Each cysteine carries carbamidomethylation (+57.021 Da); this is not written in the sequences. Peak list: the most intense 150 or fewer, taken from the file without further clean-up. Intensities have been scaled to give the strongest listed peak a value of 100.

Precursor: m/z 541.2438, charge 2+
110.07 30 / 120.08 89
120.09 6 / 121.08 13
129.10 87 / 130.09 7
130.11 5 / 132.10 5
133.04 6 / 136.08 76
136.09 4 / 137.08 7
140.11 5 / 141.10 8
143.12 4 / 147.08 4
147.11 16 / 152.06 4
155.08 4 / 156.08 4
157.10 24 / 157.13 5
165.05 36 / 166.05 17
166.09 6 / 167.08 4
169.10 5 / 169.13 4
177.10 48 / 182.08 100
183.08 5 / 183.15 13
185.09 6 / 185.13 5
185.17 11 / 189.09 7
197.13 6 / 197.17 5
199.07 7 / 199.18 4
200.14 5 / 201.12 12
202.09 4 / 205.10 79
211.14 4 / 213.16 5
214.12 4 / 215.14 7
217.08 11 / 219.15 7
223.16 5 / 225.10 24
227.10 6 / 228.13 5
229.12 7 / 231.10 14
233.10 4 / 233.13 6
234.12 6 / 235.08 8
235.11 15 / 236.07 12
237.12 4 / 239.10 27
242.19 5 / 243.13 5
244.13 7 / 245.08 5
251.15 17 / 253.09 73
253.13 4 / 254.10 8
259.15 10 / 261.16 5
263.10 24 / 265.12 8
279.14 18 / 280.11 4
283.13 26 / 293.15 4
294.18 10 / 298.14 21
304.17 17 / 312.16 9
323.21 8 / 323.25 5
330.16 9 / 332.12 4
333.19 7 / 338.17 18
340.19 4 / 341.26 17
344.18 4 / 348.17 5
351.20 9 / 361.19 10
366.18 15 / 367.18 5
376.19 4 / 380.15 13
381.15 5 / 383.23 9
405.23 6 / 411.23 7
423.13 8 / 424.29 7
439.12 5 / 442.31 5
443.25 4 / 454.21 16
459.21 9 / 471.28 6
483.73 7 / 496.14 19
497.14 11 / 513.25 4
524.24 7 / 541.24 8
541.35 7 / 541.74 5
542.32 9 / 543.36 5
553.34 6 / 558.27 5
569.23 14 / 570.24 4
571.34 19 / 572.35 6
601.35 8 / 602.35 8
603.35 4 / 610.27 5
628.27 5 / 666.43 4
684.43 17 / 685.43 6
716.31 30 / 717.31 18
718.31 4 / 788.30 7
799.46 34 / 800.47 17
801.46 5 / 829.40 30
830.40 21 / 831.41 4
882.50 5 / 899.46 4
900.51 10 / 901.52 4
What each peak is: 147.11 [y1] | 294.18 [y2] | 454.21 [y3] | 569.23 [y4] | 716.31 [y5] | 829.40 [y6] | 483.73 [y7(2+)] | 253.09 [b2] | 366.18 [b3] | 513.25 [b4] | 628.27 [b5] | 788.30 [b6] | 129.10 [y1-H2O] | 130.09 [y1-NH3] | 235.08 [b2-H2O] | 348.17 [b3-H2O] | 610.27 [b5-H2O] | 225.10 [a2] | 541.24 [p(2+)] | 376.19 [internal LFD] | 423.13 [internal FDC] | 110.07 [immonium H] | 120.08 [immonium F] | 133.04 [immonium C(cam)] | 121.08 [immonium F 13C] | 130.11 [y1-H2O 13C] | 254.10 [b2 13C] | 367.18 [b3 13C] | 541.74 [p(2+) 13C] | 570.24 [y4 13C] | 717.31 [y5 13C] | 718.31 [y5 13C2] | 830.40 [y6 13C]
Proposed sequence: DHLFDCFK
Match confidence: confident
Modified residues: only the fixed ones
Formula: C49H68N12O14S
Explained intensity: 32%
Organism: Danio rerio
Peptide ends: one end was not made by the enzyme
Stretches of unproven order: none

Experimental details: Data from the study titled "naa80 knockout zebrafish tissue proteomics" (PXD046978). The sample is from Danio rerio. Zebrafish carrying CRISPR knockout alleles of naa80, the actin N-terminal acetyltransferase, were used to test whether Naa80 acetylates actins in vivo. Skeletal muscle, heart and gut from wild-type, heterozygous and homozygous (two allele) adult fish were analysed by shotgun proteomics to read actin N-terminal acetylation status. Sample conditions: material: gut; genotype: wild type. The peptides come from proteins digested with trypsin. Fragmentation: HCD; instrument: Orbitrap Exploris 480.